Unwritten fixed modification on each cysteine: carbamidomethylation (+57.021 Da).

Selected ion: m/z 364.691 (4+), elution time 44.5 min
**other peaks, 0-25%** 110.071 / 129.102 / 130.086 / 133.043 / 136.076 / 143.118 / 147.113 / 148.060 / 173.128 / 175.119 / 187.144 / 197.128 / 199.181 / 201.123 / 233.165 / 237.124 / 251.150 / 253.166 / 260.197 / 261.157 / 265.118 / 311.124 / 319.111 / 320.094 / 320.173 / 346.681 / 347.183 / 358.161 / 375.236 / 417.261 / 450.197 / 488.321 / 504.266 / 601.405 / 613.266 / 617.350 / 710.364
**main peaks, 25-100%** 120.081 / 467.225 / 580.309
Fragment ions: 147.113: y1+ +K, 710.364: y5+, 129.102: y1-H2O+, 130.086: y1-NH3+, 346.681: y5-H2O++, 120.081: immonium F, 133.043: immonium C(cam)
Sequence: KTVCTGVEMFRK (0.60)
Precursor neutral mass: 1454.735 Da

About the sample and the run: Enzyme used for proteolysis: trypsin. The measurements used Orbitrap Exploris 480 as the mass spectrometer and HCD for fragmentation.